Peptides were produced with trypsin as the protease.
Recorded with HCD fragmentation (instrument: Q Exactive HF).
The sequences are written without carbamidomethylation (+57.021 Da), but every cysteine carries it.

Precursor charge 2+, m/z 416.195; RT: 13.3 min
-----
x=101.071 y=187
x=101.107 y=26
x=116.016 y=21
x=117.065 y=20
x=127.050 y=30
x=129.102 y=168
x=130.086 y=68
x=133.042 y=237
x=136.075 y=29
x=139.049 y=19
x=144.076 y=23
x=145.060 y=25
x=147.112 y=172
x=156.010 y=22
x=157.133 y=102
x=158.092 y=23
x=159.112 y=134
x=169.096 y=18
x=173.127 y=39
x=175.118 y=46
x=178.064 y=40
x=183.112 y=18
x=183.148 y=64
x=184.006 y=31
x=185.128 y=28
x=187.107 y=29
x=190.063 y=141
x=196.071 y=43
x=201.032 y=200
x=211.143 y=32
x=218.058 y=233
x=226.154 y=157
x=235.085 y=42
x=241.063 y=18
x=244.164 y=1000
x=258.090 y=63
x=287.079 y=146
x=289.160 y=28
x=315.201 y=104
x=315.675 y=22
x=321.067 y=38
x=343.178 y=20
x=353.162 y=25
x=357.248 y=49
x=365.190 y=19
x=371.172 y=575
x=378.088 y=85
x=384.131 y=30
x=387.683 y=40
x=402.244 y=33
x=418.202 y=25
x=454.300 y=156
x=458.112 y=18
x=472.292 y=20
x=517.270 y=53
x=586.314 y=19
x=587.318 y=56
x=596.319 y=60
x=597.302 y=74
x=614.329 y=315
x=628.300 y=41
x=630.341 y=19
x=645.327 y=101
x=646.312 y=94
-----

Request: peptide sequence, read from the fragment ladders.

For precursor m/z 416.195 and charge 2+: neutral mass 830.375 Da.

y-ion ladder, read starting at the C-terminus, from H2O plus a proton (19.018):
y1 147.112: +128.094 = K
y2 244.164: +97.052 = P
y3 357.248: +113.084 = L/I
y4 454.300: +97.052 = P
y5 614.329: +160.029 = C(+57.02)
From the last y ion to the whole peptide (MH+): 217.05 = a mass that would fit C(+57.02) + G

Beginning at a proton (1.007), read the b ions from the N-terminus:
b2 218.058: +217.051 = a mass that would fit C(+57.02) + G
b3 378.088: +160.030 = C(+57.02)

Putting the steps together: (217.051 Da)CPLPK. This is not a full sequence. L stands for leucine or isoleucine, which have the same mass.

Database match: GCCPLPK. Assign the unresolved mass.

GC(cam) accounts for the 217.051 gap (calc. 217.052).
The peptide's calculated mass is 830.378 Da.

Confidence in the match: high
Peak assignments:
147.112	y1 +K
244.164	y2 +P
357.248	y3 +L
454.300	y4 +P
614.329	y5 +C
387.683	y6++ +C
218.058	b2 +GC
378.088	b3 +C
129.102	y1-H2O
130.086	y1-NH3
226.154	y2-H2O
597.302	y5-NH3
190.063	a2
183.148	internal-PL-CO
211.143	internal-PL
258.090	internal-CP
321.067	internal-CC
371.172	internal-CPL
101.107	K immonium
133.042	C(cam) immonium